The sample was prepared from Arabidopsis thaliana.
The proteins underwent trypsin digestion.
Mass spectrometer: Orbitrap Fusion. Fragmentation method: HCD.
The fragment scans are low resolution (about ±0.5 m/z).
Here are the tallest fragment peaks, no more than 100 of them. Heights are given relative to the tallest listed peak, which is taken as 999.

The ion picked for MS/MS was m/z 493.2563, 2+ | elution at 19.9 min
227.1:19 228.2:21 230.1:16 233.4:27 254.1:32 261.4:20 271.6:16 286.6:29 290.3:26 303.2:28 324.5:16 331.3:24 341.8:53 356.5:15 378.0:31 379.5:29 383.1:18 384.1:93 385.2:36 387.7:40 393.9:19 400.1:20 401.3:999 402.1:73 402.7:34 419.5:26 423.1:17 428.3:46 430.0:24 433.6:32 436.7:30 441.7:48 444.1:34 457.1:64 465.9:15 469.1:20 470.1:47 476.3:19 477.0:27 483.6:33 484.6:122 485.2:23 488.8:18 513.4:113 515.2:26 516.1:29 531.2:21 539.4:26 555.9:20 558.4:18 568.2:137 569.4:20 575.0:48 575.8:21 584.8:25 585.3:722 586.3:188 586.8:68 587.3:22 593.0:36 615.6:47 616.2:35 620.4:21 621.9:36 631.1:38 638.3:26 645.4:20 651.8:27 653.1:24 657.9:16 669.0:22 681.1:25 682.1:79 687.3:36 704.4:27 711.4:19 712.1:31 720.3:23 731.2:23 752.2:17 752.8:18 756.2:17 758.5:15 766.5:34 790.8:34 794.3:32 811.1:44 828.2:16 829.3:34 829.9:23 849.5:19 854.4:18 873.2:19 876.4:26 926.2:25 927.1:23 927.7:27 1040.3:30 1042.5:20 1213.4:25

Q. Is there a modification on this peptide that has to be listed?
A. Nope.

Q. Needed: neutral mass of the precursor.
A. Take the m/z, subtract 1.00728, multiply what remains by 2, and you get 984.498 Da.

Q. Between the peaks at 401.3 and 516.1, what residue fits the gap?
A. Gap: 114.8 | Match: aspartate (D) | Residue mass: 115.0

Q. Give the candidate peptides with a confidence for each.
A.
1. RLAEDPER - 98%

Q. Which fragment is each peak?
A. y3-NH3 (384.1) | y3 (401.3) | y3 isotope (402.1) | b4 (470.1) | y4 (516.1) | b5-NH3 (568.2) | b5 (585.3) | b5 isotope (586.3) | b6 (682.1) | b7-NH3 (794.3) | y7 (829.3)

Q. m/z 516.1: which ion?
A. The identity of the m/z 516.1 peak is y4: the last 4 residues (DPER), charge 1+.